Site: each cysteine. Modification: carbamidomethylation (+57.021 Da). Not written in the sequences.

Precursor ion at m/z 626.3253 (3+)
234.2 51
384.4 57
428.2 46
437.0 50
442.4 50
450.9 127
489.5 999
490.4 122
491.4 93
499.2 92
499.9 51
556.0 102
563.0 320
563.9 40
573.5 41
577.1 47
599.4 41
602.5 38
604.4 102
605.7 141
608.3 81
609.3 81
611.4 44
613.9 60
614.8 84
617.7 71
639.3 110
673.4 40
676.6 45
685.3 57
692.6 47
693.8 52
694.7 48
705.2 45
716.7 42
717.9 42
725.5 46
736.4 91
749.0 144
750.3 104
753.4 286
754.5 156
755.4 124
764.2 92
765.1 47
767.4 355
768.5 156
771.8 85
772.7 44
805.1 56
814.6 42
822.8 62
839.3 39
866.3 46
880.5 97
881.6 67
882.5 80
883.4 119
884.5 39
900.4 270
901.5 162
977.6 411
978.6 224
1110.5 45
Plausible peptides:
#1 YSQFINFPIYIWASK | 0.99
PTMs: none
Calculated monoisotopic mass: 1875.9560 Da
Precursor mass error: -1.0 ppm
Explained intensity: 64%
Bonds covered: 8 of 14
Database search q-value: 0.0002
Measured neutral mass: 1875.954 Da
Peak identities:
234.2 51 y2+
384.4 57 none
428.2 46 none
437.0 50 none
442.4 50 none
450.9 127 b7++
489.5 999 y8++
490.4 122 none
491.4 93 none
499.2 92 b8++
499.9 51 none
556.0 102 b9++
563.0 320 y9++
563.9 40 none
573.5 41 none
577.1 47 none
599.4 41 none
602.5 38 none
604.4 102 y5+
605.7 141 none
608.3 81 none
609.3 81 none
611.4 44 none
613.9 60 none
614.8 84 none
617.7 71 none
639.3 110 b5+
673.4 40 none
676.6 45 y11++
685.3 57 none
692.6 47 none
693.8 52 none
694.7 48 none
705.2 45 none
716.7 42 none
717.9 42 none
725.5 46 none
736.4 91 b6-NH3+
749.0 144 none
750.3 104 none
753.4 286 b6+
754.5 156 b6+ 13C
755.4 124 none
764.2 92 none
765.1 47 none
767.4 355 y6+
768.5 156 y6+ 13C
771.8 85 none
772.7 44 none
805.1 56 none
814.6 42 none
822.8 62 none
839.3 39 none
866.3 46 none
880.5 97 y7+
881.6 67 y7+ 13C
882.5 80 b7-H2O+
883.4 119 b7-NH3+
884.5 39 b7-NH3+ 13C
900.4 270 b7+
901.5 162 b7+ 13C
977.6 411 y8+
978.6 224 y8+ 13C
1110.5 45 b9+

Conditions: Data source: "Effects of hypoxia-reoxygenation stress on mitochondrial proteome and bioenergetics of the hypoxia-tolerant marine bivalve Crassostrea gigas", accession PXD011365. Taxon: Magallana gigas. Sample conditions: material: gill mitochondria; extract: phosphoprotein-enriched mitochondrial proteins. Digestion of the proteins employed trypsin. MS2 resolution: low (0.5 m/z tolerance).